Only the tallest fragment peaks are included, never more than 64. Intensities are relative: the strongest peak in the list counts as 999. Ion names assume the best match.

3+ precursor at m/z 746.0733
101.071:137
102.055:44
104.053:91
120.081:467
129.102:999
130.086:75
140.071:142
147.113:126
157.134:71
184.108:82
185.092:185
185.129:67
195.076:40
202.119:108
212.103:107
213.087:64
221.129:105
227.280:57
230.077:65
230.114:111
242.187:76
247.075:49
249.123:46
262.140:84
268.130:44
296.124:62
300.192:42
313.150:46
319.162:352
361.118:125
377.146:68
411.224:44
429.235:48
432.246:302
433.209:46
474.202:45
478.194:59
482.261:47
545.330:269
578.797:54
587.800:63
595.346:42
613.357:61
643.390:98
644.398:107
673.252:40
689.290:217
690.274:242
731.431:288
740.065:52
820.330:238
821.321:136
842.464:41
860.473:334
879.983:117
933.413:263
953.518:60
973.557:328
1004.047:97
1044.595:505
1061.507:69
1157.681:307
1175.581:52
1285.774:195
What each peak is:
y1: 147.11
y2: 262.14
y3: 319.16
y4: 432.25
y5: 545.33
y6: 644.40
y7: 731.43
y8: 860.47
y9: 973.56
y10: 1044.60
y11: 1157.68
y12: 1285.77
y12^2+: 643.39
y16^2+: 879.98
y17^2+: 953.52
y18^2+: 1004.05
b2: 230.11
y1-H2O: 129.10
y1-NH3: 130.09
y8-H2O: 842.46
b2-H2O: 212.10
b2-NH3: 213.09
b3-H2O: 313.15
b6-H2O: 689.29
b6-NH3: 690.27
b7-H2O: 820.33
b7-NH3: 821.32
b8-H2O: 933.41
b9-H2O: 1061.51
b10-NH3: 1175.58
b10-H2O^2+: 587.80
a1: 101.07
a2: 202.12
p-H2O^3+: 740.07
int(IA-CO): 157.13
int(IA): 185.13
int(TF-CO): 221.13
int(ND): 230.08
int(IK): 242.19
int(DM): 247.08
int(TF): 249.12
int(SVL): 300.19
int(NDM): 361.12
int(FND): 377.15
int(LESV): 429.24
int(NDMI): 474.20
int(TFND): 478.19
imm E: 102.06
imm M: 104.05
imm F: 120.08
Top hit: QTTFNDMIKIALESVLLGDK
Estimated probability: 99%
Chemical formula: C99H166N24O32S
Calculated mass: 2235.1821 Da
Matched intensity: 89%
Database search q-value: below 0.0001
Neutral mass: 2235.198 Da

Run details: The proteins underwent trypsin digestion. MS/MS fragmentation: HCD.